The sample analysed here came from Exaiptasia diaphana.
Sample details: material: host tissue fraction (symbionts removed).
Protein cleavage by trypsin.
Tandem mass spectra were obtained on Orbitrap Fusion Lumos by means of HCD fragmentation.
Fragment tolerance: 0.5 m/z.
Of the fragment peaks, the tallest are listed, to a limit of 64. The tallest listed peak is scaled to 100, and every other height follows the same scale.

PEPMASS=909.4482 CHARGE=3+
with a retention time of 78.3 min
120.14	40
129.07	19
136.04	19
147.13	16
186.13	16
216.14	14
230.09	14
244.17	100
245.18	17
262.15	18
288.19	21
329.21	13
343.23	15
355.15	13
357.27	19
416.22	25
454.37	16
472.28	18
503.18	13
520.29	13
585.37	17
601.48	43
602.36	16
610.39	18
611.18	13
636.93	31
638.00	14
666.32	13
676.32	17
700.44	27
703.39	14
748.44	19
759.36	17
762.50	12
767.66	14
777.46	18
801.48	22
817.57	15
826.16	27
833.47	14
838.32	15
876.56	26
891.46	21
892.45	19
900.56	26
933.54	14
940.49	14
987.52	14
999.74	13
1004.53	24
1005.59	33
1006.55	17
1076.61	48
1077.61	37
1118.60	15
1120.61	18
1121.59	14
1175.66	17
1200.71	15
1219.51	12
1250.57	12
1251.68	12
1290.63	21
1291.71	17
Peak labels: 120.14 = immonium F | 136.04 = immonium Y | 147.13 = y1 | 186.13 = b1 | 244.17 = y2 | 357.27 = y3 | 416.22 = b3 | 472.28 = y4 | 585.37 = y5 | 601.48 = b10-H2O^2 | 610.39 = b10^2 | 676.32 = b5 | 748.44 = y6 | 759.36 = b6-H2O | 777.46 = b6 | 826.16 = b14^2 | 876.56 = y7 | 891.46 = b7 | 987.52 = b8-NH3 or y8-H2O | 1004.53 = b8 | 1005.59 = y8 | 1006.55 = y8+i | 1076.61 = y9 | 1077.61 = y9+i | 1118.60 = b9 | 1175.66 = y10 | 1219.51 = b10 | 1290.63 = b11 or b22^2
First choice: [+57.0215]-KDDPYTNLNTAFNVAEQYLDIPK [fair]; alternatively KD[+57.0215]DPYTNLNTAFNVAEQYLDIPK [speculative]; alternatively KDD[+57.0215]PYTNLNTAFNVAEQYLDIPK [speculative]
The site of the modification is ambiguous.
Species: Exaiptasia diaphana